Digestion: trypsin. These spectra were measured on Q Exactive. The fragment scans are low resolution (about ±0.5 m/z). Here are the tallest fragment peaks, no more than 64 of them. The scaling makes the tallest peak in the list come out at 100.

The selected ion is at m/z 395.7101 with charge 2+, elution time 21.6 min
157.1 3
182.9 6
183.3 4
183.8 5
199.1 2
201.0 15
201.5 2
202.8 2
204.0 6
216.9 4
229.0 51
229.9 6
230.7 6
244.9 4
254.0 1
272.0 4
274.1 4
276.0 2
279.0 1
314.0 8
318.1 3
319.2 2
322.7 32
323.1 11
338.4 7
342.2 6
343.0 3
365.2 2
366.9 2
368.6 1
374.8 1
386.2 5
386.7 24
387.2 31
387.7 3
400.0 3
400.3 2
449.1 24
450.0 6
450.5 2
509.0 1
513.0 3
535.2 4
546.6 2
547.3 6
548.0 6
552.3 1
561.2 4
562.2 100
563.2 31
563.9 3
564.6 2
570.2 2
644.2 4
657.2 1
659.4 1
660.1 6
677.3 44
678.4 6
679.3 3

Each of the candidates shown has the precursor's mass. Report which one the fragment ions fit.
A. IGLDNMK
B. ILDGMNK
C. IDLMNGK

C, that is, IDLMNGK.

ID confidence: very high
Annotation: 201.0 [a2] | 204.0 [y2] | 229.0 [b2] | 314.0 [a3] | 318.1 [y3] | 342.2 [b3] | 386.7 [precursor-H2O^2] | 449.1 [y4] | 450.0 [y4 isotope] | 562.2 [y5] | 563.2 [y5 isotope] | 644.2 [b6] | 677.3 [y6] | 678.4 [y6 isotope]